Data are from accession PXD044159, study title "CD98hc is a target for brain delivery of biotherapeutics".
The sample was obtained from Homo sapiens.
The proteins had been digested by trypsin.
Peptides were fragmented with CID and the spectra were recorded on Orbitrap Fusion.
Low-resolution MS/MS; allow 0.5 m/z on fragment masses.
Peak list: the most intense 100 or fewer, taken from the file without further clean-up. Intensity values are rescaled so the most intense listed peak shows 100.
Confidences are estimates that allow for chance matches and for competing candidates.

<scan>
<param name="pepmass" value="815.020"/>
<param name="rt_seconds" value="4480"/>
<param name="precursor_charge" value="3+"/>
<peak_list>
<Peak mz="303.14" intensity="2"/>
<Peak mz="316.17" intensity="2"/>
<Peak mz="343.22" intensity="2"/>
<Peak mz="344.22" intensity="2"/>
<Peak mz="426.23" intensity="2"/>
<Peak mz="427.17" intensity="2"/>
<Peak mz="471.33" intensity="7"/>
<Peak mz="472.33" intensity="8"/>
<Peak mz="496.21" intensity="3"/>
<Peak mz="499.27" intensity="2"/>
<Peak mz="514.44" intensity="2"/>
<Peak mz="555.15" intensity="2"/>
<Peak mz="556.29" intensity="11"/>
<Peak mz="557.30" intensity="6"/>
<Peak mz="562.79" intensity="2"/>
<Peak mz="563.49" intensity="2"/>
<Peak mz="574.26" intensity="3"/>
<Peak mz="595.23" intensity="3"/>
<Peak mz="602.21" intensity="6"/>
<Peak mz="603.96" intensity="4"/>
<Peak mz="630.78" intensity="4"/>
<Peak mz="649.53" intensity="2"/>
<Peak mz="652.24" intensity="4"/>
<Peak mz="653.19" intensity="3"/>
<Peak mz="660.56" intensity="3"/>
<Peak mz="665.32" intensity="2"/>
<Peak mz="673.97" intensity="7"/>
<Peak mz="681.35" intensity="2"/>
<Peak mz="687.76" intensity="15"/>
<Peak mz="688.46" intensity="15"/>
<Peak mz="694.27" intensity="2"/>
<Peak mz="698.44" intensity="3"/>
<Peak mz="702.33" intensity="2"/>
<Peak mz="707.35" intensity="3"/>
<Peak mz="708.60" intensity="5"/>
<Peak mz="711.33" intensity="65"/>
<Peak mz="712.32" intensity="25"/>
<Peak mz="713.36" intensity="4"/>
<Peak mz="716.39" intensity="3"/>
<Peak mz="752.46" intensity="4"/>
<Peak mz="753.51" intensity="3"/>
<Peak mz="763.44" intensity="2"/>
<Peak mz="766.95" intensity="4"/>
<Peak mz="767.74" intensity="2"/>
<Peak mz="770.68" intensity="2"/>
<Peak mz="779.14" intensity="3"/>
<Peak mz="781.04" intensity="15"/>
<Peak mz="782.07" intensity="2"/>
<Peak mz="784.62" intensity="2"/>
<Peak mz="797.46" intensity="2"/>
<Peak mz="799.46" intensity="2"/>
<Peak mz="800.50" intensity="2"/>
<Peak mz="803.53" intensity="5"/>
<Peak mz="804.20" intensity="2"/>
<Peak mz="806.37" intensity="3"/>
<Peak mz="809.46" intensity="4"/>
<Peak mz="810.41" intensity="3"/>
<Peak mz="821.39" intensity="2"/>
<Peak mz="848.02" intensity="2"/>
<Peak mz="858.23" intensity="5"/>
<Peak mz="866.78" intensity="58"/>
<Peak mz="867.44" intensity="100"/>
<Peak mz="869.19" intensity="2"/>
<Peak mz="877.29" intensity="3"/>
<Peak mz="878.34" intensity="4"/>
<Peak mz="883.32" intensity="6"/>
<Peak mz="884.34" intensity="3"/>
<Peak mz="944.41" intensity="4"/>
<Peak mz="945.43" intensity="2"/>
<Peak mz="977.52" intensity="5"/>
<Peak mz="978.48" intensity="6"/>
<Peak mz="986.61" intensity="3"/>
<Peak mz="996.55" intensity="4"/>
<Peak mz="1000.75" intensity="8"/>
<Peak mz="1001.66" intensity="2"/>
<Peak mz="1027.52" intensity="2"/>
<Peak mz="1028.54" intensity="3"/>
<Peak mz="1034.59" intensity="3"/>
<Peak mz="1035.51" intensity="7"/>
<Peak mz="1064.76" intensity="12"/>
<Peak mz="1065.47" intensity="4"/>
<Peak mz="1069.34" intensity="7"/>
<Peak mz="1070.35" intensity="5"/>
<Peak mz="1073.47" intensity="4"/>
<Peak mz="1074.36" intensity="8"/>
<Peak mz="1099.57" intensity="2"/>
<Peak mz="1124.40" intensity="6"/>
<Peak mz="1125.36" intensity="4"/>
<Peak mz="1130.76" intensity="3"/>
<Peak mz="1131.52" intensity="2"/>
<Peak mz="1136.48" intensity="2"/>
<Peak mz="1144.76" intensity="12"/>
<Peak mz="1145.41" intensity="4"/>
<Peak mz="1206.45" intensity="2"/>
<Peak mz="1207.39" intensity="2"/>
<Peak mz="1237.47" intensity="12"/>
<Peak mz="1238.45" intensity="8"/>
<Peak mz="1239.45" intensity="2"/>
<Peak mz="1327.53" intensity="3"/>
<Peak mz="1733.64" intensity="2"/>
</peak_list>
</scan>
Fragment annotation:
316.17 → y(2)
711.33 → y(6)
883.32 → y(8)
1069.34 → y(9)
1206.45 → y(10)
603.96 → y(10)++
707.35 → b(4)
1124.40 → b(7)
1237.47 → b(8)
687.76 → b(9)++
781.04 → b(10)++
866.78 → b(12)++
1064.76 → b(16)++
1144.76 → b(17)++
694.27 → y(6)-NH3
712.32 → y(6) M+1
884.34 → y(8) M+1
1070.35 → y(9) M+1
1125.36 → b(7) M+1
1207.39 → y(10) M+1
1238.45 → b(8) M+1
Shortlist:
* (tmt)-TC(cam)SEC(cam)QELHWGDPGLQC(cam)H	high, 99%
Modifications: a TMT 6/10/11-plex tag on the N-terminus, carbamidomethylation on C2, carbamidomethylation on C5 and carbamidomethylation on C17; Chemical formula: C98[13C]4H152N29[15N]O34S3; Calculated monoisotopic mass: 2442.0354 Da; Matched intensity: 42%; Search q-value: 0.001; Source protein: Laminin subunit beta-2 (LAMB2, P55268); Observed mass: 2442.038 Da; Order not shown by the fragments: T1-E4, C5-E7, G11-D12, P13-Q16